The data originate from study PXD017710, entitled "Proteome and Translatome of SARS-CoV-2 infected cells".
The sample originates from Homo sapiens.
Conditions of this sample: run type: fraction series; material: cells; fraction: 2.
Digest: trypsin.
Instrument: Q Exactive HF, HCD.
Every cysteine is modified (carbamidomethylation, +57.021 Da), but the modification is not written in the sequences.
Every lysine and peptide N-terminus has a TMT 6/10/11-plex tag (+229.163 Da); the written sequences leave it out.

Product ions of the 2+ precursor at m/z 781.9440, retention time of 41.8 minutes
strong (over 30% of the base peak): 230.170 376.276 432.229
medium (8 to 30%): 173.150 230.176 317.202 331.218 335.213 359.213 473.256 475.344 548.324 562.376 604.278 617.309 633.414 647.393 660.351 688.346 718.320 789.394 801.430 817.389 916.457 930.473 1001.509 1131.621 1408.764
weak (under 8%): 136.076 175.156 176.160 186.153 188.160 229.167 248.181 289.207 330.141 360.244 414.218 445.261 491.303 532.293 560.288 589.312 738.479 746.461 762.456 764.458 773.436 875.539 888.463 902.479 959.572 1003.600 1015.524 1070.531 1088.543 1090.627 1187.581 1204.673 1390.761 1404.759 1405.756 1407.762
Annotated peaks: 376.276 y1 | 475.344 y2 | 562.376 y3 | 633.414 y4 | 762.456 y5 | 875.539 y6 | 1003.600 y8 | 1090.627 y9 | 1204.673 y10 | 359.213 b1 | 473.256 b2 | 560.288 b3 | 617.309 b4 | 688.346 b5 | 801.430 b6 | 930.473 b7 | 1001.509 b8 | 1088.543 b9 | 1070.531 b9-18 | 331.218 a1 | 445.261 a2 | 532.293 a3 | 589.312 a4 | 660.351 a5 | 902.479 a7 | 773.436 precursor-17^2 | 330.141 int NSGA | 230.170 cleaved tag
ID: ENSGAIEASVK 0.99
Intensity explained: 56% | Protein match: Protein virilizer homolog (VIRMA, Q69YN4) | Location: 374-384 | Species: Homo sapiens | Precursor neutral mass: 1561.873 Da